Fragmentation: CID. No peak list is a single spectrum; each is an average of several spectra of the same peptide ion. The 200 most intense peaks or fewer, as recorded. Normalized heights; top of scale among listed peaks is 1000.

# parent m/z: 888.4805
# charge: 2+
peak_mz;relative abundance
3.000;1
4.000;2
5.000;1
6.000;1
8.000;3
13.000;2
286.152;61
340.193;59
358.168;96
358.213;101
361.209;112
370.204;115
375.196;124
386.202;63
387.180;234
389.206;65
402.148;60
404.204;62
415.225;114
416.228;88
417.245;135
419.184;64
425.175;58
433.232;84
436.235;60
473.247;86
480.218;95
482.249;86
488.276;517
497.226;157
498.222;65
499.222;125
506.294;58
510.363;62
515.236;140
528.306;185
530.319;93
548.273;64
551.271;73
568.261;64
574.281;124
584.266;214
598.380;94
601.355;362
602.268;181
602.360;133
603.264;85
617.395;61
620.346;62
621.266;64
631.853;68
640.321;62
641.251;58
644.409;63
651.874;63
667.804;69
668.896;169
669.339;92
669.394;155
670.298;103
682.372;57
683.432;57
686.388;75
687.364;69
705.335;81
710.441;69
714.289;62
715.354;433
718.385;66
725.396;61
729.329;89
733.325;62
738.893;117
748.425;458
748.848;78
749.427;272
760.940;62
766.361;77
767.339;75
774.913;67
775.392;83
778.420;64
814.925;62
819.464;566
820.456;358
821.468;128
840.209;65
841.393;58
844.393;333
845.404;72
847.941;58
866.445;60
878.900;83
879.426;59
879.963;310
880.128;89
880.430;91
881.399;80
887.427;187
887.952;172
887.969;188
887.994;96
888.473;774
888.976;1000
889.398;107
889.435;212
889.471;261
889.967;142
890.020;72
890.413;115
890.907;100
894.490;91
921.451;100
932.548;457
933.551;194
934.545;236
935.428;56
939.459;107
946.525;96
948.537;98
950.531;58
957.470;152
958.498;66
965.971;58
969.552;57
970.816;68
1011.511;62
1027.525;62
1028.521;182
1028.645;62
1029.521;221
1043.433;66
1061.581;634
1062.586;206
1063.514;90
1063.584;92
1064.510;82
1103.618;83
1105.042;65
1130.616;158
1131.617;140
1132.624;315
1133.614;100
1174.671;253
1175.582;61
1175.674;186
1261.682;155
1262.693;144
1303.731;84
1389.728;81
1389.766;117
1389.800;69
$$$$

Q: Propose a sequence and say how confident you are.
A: LN[Deamidated]ASQSLELAFIIAER - high, 95%

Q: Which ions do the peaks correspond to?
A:
y3: 375.196
y4: 488.276
y5: 601.355
y6: 748.425
y7: 819.464
y8: 932.548
y9: 1061.581
y10: 1174.671
y11: 1261.682
y12: 1389.766
y13^2: 738.893
b4: 387.180
b5: 515.236
b6: 602.268
b7: 715.354
b8: 844.393
b9: 957.470
b10: 1028.521
b11: 1175.582
y2-H2O: 286.152
y3-NH3: 358.168
y12-H2O^2: 686.388
b5-H2O: 497.226
b5-NH3: 498.222
b6-H2O: 584.266
b9-H2O: 939.459
b10-NH3: 1011.511
a6: 574.281
a7: 687.364
prec-NH3^2: 879.963
prec^2: 888.473
y5 iso1: 602.360
b6 iso1: 603.264
y6 iso1: 749.427
y7 iso1: 820.456
y7 iso2: 821.468
b8 iso1: 845.404
prec^2 iso1: 888.976
prec^2 iso2: 889.471
prec^2 iso3: 889.967
y8 iso1: 933.551
b10 iso1: 1029.521
y9 iso1: 1062.586
y9 iso2: 1063.584
y10 iso1: 1175.674
y11 iso1: 1262.693

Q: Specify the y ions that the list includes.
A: y3, y4, y5, y6, y7, y8, y9, y10, y11, y12 and y13.

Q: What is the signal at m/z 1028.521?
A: The peak at m/z 1028.521 belongs to b10, i.e. the first 10 residues (LNASQSLELA), charge 1+.

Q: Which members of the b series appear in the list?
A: b4, b5, b6, b7, b8, b9, b10 and b11.